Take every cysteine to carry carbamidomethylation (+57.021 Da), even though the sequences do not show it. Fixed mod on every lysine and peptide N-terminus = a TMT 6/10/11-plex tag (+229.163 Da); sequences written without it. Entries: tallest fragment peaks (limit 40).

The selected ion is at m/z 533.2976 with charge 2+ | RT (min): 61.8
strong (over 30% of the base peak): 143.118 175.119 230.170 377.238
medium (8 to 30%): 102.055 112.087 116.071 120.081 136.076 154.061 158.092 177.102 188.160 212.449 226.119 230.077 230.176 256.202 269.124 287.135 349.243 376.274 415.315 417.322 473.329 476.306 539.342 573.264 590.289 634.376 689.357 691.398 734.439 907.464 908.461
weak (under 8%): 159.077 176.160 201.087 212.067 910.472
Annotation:
- imm(E), 102.055
- imm(R-NH3), 112.087
- imm(F), 120.081
- y1-NH3, 158.092
- y1, 175.119
- tag ion, 230.170
- y2-NH3, 287.135
- a1, 349.243
- b1, 377.238
- b2, 476.306
- y6-NH3, 573.264
- y6, 590.289
- b4, 634.376
- y7, 689.357
- b5, 691.398
Match: FVGTGAER, 99%
PTMs: only the fixed ones
Molecular formula: C44[13C]4H77N12[15N]O14
Precursor error: -1.0 ppm
Share of listed intensity explained: 51%
Source protein: Ubiquitin carboxyl-terminal hydrolase (Usp5, Q9VZU7)
Neutral mass: 1064.581 Da
Order not shown by the fragments: G3-T4, A6-E7

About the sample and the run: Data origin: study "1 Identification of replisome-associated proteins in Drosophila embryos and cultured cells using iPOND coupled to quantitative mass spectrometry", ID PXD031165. The sample is from Drosophila melanogaster. The digestion used trypsin. Fragmentation: HCD.